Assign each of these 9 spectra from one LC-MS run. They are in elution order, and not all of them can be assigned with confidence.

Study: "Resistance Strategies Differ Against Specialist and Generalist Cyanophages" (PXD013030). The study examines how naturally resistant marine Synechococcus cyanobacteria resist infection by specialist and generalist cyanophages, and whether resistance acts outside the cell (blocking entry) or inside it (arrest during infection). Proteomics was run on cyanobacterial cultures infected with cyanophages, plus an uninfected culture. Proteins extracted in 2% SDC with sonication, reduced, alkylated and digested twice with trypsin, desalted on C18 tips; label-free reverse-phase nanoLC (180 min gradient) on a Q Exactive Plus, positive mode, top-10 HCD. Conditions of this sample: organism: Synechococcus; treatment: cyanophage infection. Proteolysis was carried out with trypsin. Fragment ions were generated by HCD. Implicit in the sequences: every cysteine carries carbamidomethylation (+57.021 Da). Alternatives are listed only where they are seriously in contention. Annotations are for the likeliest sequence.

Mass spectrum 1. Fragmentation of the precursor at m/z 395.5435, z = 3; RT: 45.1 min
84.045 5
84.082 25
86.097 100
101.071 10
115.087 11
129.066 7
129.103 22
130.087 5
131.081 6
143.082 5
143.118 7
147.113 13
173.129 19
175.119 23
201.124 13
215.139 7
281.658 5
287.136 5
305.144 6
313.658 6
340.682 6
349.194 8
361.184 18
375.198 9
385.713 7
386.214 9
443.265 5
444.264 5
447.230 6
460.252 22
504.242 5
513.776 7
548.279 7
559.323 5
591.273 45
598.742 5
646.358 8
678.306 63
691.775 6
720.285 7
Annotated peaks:
Imm-E-H2O 84.045
Imm-K-NH3 84.082
y1 175.119
y2-NH3 287.136
b5-NH3²⁺ 305.144
b5²⁺ 313.658
y3 361.184
y4 460.252
y5 559.323
Candidate: KVHNM[Oxidation]VVGER
ID confidence: 0.90
Intensity explained: 21%

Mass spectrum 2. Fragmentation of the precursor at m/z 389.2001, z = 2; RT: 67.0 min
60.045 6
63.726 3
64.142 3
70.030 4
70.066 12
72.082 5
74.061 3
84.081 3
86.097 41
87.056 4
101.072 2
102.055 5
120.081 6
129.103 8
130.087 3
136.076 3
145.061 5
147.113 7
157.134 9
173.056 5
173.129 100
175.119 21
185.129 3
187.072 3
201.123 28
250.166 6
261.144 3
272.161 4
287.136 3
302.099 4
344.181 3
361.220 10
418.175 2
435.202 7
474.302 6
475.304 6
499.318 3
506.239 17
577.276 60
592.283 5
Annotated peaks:
a1 60.045
Imm-L/I 86.097
Imm-E 102.055
internal LA-CO 157.134
a2 173.129
y1 175.119
internal LA 185.129
b2 201.123
b3 272.161
y2-NH3 287.136
y3-NH3 418.175
y3 435.202
y4 506.239
y5 577.276
Candidate: SLAAMER
ID confidence: 0.98
Intensity explained: 72%

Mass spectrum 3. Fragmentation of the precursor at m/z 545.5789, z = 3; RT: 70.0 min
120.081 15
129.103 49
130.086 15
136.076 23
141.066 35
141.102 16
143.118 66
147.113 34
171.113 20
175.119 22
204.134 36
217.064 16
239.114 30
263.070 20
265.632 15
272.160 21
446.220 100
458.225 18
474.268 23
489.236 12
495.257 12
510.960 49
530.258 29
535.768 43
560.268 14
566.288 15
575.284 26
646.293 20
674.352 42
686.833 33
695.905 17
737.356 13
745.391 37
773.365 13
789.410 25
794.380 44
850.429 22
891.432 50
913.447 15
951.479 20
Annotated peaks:
Imm-F 120.081
y1 175.119
b2 263.070
y14³⁺ 458.225
y4 474.268
y14²⁺ 686.833
y9 913.447
Candidate: M[Oxidation]DPGSAFGTGSHPTTR
ID confidence: 0.90
Intensity explained: 13%

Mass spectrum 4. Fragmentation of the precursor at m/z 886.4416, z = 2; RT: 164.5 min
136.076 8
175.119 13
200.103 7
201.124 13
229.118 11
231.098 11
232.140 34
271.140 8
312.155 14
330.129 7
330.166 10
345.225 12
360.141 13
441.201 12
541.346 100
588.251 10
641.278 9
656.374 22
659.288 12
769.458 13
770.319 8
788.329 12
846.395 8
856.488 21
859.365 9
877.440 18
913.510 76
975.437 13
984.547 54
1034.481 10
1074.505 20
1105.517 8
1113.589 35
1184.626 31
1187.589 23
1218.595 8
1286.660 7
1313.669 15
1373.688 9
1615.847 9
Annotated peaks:
y1 175.119
a2 201.124
b2 229.118
internal TE 231.098
y2 232.140
b3-H2O 312.155
internal EEA 330.129
b3 330.166
y3 345.225
internal TEE 360.141
b4-H2O 441.201
y5 541.346
b5 588.251
b6-H2O 641.278
y6 656.374
b6 659.288
y7 769.458
b7-H2O 770.319
b7 788.329
y8 856.488
b8 859.365
parent-H2O²⁺ 877.440
y9 913.510
y10 984.547
y11 1113.589
y12 1184.626
y13 1313.669
Candidate: DLTEEAEAGSLDPVIGR
ID confidence: 0.99
Intensity explained: 81%

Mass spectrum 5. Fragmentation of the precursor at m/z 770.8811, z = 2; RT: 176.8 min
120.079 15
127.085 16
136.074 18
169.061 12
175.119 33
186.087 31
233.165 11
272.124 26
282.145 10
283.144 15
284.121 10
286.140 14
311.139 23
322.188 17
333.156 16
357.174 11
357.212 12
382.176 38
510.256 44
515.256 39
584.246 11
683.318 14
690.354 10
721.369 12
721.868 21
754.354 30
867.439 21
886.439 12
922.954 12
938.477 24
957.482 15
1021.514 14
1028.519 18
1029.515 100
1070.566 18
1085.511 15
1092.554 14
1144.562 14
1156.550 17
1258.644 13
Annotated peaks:
Imm-F 120.079
y1 175.119
b3 272.124
internal DGL 286.140
y2 322.188
y4 584.246
y5 683.318
y6-CH4SO 690.354
y6 754.354
y7 867.439
y8 938.477
y9-CH4SO 1021.514
y9 1085.511
y10-CH4SO 1092.554
y10 1156.550
Candidate: VDGLAM[Oxidation]ALAVM[Oxidation]DFR
ID confidence: 0.99
Intensity explained: 34%

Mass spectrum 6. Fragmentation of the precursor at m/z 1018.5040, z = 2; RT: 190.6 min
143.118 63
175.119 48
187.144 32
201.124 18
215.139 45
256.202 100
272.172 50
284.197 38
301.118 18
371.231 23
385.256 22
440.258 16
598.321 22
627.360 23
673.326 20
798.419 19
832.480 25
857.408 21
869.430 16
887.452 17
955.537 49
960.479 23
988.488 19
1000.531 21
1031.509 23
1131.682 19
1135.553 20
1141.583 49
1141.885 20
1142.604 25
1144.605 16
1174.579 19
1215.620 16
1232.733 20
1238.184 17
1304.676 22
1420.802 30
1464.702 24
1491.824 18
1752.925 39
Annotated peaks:
y1 175.119
a2 187.144
b2 215.139
y2 272.172
y3 385.256
y5 627.360
y8 955.537
y10 1304.676
y11 1464.702
Candidate: TLVEECYWSQLNQLPR
ID confidence: 0.99
Intensity explained: 28%

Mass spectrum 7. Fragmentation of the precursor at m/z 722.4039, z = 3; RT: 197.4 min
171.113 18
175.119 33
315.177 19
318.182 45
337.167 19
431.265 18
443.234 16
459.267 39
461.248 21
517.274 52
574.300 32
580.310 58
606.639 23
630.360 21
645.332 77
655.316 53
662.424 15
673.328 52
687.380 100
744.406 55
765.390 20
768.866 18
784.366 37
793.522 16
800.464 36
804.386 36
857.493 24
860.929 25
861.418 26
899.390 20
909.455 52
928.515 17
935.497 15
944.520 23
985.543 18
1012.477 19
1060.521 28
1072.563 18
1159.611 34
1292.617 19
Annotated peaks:
y1 175.119
y5 517.274
y6 630.360
b7-H2O 662.424
y7 687.380
b8 793.522
y8 800.464
y10 928.515
y21²⁺ 935.497
y11 985.543
y12 1072.563
Candidate: VPVIATVIGEGGSGGALGIGVADR
ID confidence: 0.90
Intensity explained: 27%
Another precursor seems to contribute: TPFLGTVTENYSLVADGGIGR, charge 3, m/z 723.04; its peaks: y5 459.267, y7 645.332, y8 744.406, y10 944.520

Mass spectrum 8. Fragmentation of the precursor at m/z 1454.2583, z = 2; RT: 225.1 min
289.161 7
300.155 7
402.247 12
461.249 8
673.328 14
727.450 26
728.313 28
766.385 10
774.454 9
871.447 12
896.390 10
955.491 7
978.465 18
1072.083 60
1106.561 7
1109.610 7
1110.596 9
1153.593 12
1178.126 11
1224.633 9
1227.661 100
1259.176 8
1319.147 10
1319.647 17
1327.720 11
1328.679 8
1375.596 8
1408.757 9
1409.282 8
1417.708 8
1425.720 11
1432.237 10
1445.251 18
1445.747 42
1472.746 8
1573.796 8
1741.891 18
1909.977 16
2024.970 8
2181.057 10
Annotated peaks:
y7 727.450
y20²⁺ 1072.083
y11-H2O 1110.596
y22²⁺ 1178.126
y23²⁺ 1227.661
y14 1417.708
parent-H2O²⁺ 1445.251
parent-NH3²⁺ 1445.747
b20 2181.057
Candidate: [Gln->pyro-Glu]-QINDVPDRETLLLMTGSQGEPLAALSR
ID confidence: 0.60

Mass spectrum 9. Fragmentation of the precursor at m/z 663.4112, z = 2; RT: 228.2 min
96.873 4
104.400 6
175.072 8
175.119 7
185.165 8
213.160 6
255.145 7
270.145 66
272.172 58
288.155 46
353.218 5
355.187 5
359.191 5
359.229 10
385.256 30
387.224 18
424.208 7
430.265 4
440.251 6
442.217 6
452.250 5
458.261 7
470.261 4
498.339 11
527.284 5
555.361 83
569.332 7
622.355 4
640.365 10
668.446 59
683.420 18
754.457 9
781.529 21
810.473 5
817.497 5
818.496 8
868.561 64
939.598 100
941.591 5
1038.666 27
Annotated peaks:
b2 175.072
y1 175.119
internal LV-CO 185.165
internal LV 213.160
y2-NH3 255.145
b3-H2O 270.145
y2 272.172
b3 288.155
a4 359.229
y3 385.256
b4 387.224
a5 430.265
b5-H2O 440.251
b5 458.261
y4 498.339
b6-H2O 527.284
y5 555.361
b7-H2O 640.365
y6 668.446
y7 781.529
b9-H2O 810.473
y8 868.561
y9 939.598
y10 1038.666
Candidate: SSLVASLLGLIPR
ID confidence: 0.99
Intensity explained: 87%